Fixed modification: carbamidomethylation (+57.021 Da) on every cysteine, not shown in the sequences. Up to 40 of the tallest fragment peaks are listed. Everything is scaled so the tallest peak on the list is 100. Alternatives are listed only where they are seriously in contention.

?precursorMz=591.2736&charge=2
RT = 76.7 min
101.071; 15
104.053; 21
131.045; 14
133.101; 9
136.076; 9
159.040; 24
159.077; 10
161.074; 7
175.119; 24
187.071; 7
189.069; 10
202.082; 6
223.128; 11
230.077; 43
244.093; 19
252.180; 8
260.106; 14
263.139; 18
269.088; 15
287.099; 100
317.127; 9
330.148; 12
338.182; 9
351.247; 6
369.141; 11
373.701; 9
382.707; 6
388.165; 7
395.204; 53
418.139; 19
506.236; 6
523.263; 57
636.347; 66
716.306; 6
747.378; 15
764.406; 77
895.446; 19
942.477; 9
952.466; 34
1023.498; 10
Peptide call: [Carbamyl]-DAGMQLQGYR
Certainty: confident
Alternatives: n/a
Mods: carbamylation on the N-terminus
Theoretical neutral mass: 1180.5295 Da
Mass error: +2.7 ppm
Share of listed intensity explained: 84%
Backbone bonds with an ion: 9 of 9
Annotated peaks: y1 (175.119), y2 (338.182), y3 (395.204), y4 (523.263), y5 (636.347), y6 (764.406), y6^2 (382.707), y7 (895.446), y8 (952.466), y9 (1023.498), b1 (159.040), b2 (230.077), b3 (287.099), b4 (418.139), y4-NH3 (506.236), y6-NH3 (747.378), b3-H2O (269.088), a1 (131.045), a2 (202.082), internal GM-CO (161.074), internal GM (189.069), internal MQ (260.106), internal GMQ (317.127), internal AGMQ (388.165), imm. Q (101.071), imm. M (104.053), imm. Y (136.076)

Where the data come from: Source organism: Homo sapiens. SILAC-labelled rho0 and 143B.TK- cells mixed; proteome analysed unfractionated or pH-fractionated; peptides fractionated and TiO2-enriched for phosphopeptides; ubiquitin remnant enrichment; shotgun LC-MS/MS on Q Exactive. Enzyme: trypsin. These are HCD spectra.